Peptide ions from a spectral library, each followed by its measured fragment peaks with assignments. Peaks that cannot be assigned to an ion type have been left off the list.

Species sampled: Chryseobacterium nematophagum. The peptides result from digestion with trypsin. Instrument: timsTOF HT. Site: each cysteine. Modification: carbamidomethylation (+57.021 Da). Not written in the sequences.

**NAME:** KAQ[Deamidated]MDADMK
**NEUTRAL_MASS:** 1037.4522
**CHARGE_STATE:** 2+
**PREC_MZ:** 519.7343
278.155=40.74 y2; 393.181=20.96 y3; 433.139=20.33 int MDAD; 464.217=37.29 y4; 510.719=31.14 precursor-H2O^2; 575.248=51.18 b5; 579.240=30.96 y5; 646.282=29.31 b6; 710.284=17.42 y6; 744.286=39.19 b7-NH3;
761.313=84.41 b7; 839.334=33.84 y7; 892.371=21.23 b8; 910.369=100.00 y8
Confidence: high, 99%

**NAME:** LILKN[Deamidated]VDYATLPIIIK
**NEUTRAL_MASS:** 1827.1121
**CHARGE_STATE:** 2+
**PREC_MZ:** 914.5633
468.354=1.57 b4; 583.379=6.84 b5; 583.421=10.55 y5; 614.358=1.88 b11-H2O^2; 614.862=2.74 y11-NH3^2; 672.385=2.47 y12-NH3^2; 682.450=3.00 b6; 696.500=2.81 y6; 728.420=1.22 b13^2; 735.939=1.30 y13-H2O^2;
797.479=2.63 b7; 797.549=3.02 y7; 858.013=2.08 y15^2; 868.594=2.97 y8; 1031.577=1.53 b9; 1031.648=1.65 y9; 1132.619=1.46 b10; 1146.682=1.59 y10; 1227.714=1.43 b11-H2O; 1245.709=6.76 b11;
1245.733=3.35 y11; 1360.778=6.63 y12; 1455.855=1.46 b13; 1488.871=11.32 y13; 1568.924=2.51 b14; 1601.953=11.58 y14; 1828.121=100.00 precursor
Confidence: high, 99%